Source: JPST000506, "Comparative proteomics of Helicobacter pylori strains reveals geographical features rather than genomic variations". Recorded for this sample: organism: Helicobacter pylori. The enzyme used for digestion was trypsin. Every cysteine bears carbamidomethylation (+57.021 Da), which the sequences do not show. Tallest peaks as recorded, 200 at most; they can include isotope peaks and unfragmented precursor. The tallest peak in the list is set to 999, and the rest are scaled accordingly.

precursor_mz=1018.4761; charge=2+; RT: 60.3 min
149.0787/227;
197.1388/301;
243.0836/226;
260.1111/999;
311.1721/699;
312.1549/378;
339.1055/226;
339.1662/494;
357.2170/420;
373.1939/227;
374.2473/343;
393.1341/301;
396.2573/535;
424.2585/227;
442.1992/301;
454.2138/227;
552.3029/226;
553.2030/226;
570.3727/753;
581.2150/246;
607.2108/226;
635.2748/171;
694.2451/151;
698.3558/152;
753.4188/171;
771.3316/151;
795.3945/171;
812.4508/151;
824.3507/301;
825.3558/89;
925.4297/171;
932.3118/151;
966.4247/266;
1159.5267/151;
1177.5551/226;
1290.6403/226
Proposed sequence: MQLNGDSLSYDNQPVNIK (0.90)
Modifications: none; Molecular formula: C86H138N24O31S; Monoisotopic mass: 2034.9681 Da; Share of listed intensity explained: 43%; Neutral mass: 2034.938 Da; Residues whose order the peaks leave open: M1-Q2, N4-S7, S9-D11, N12-Q13, P14-V15, N16-K18
Peak labels: y3 +NIK (374.2473); y5 +PV (570.3727); y7 +NQ (812.4508); y10 +SYD (1177.5551); y11 +L (1290.6403); b2 +MQ (260.1111); b3 +L (373.1939); y3-NH3 (357.2170); b2-NH3 (243.0836); int PVN (311.1721); int PVNI (424.2585)